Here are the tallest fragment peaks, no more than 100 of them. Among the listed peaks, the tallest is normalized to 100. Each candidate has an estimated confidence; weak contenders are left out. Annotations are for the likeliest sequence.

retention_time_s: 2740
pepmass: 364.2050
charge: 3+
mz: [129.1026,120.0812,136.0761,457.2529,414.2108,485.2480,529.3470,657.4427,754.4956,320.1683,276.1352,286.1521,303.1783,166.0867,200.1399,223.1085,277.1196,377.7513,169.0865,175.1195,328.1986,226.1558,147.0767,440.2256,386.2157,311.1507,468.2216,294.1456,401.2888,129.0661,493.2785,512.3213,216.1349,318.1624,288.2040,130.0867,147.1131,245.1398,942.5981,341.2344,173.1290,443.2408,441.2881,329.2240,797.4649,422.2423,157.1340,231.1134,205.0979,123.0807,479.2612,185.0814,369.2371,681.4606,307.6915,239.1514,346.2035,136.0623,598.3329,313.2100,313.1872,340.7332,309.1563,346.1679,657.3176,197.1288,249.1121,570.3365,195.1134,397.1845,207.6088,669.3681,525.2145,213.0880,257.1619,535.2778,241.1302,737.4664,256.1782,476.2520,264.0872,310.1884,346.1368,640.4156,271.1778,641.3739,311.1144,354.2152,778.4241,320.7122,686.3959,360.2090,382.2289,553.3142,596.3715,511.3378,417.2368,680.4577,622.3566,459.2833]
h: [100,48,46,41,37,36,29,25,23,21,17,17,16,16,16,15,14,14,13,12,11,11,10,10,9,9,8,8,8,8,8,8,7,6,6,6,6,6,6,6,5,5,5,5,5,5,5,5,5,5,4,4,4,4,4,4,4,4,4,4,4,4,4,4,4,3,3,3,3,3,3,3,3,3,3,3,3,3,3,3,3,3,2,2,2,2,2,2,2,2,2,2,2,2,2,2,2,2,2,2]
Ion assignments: y1 +F = 166.0867; y2 +Q = 294.1456; y3 +K = 422.2423; y4 +A = 493.2785; b2 +RE = 286.1521; b3 +Q = 414.2108; b3++ = 207.6088; b4 +A = 485.2480; b5 +L = 598.3329; b6 +A = 669.3681; b7 +K = 797.4649; y2-H2O = 276.1352; y2-NH3 = 277.1196; y4-NH3 = 476.2520; b3-NH3 = 397.1845; b4-NH3 = 468.2216; a3 = 386.2157; a4 = 457.2529; a5 = 570.3365; a6 = 641.3739; int(QAL) = 313.1872; int(AKQ) = 328.1986; imm F = 120.0812
Peptide candidates:
1) REQALAKQF [99%]
PTMs: none
Chemical formula: C48H79N15O14
Intensity explained: 34%
Species: Homo sapiens
Order not fixed by the main ion series: R1-E2

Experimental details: Sampled organism(s): Homo sapiens. Sample details: material: lung tumor tissue; clinical group: non-small cell lung carcinoma; extract: MHC class I immunoprecipitation (W6/32), eluted peptides. A protease was not used on the sample before the peptides were measured. The spectra were recorded on orbitrap.